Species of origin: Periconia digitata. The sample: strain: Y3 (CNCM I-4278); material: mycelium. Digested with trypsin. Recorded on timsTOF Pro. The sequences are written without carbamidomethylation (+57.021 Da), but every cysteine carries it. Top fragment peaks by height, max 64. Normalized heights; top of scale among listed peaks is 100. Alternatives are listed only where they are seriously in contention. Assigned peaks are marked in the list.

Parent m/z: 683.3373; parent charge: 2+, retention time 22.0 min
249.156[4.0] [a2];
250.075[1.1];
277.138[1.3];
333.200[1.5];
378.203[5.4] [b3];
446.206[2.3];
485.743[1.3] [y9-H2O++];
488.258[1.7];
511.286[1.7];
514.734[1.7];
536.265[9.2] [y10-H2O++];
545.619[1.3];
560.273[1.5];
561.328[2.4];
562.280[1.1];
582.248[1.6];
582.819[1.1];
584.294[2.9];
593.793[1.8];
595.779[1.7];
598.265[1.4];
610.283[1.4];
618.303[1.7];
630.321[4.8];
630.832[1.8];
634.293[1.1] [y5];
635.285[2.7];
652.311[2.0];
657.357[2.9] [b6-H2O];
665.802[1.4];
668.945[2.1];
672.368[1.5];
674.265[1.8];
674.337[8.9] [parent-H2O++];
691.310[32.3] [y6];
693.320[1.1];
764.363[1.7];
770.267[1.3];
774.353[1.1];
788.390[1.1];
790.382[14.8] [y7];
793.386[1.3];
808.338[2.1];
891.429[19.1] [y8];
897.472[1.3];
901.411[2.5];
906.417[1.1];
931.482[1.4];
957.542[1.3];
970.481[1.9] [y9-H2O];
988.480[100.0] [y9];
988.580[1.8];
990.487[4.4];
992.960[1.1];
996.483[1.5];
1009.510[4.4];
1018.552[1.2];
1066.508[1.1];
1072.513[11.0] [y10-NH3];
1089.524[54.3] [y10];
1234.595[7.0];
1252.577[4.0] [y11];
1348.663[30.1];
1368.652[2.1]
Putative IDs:
* IYTPTVGEACVR | confident
Mass error: -11.6 ppm | Bonds covered: 7 of 11 | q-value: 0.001 | Measured neutral mass: 1364.660 Da | Termini: one end was not made by the enzyme